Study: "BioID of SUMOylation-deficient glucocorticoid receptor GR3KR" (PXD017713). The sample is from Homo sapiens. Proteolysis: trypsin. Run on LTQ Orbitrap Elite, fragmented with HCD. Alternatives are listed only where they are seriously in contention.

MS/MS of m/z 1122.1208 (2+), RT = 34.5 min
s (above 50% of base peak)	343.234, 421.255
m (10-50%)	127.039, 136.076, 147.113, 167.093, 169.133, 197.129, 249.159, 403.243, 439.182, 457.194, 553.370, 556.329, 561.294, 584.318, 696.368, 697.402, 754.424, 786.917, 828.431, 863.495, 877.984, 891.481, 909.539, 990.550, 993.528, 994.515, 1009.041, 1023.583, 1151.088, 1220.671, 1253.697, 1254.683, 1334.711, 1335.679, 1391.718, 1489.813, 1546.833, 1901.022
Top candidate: LLH[+57.0215]YLGHVMVNGPTTPIPVK
Chance of being right: 55%
Close rivals: [+57.0215]-LLHYLGHVMVNGPTTPIPVK 15%
These differ only in where the modification sits.
Marked peaks (best match): 343.234 y3 | 421.255 b3 | 584.318 b4 | 990.550 b8 | 891.481 b7 | 697.402 b5 | 553.370 y5 | 147.113 y1 | 1546.833 y15 | 1253.697 y12 | 696.368 b12^2 | 1334.711 b11 | 197.129 internal PV | 136.076 immonium Y | 1220.671 b10 | 754.424 b6 | 169.133 internal PV-CO | 1009.041 y18^2 | 403.243 b3-H2O | 1489.813 y14 | 1023.583 y10 | 1901.022 b17 | 1391.718 b12 | 909.539 y9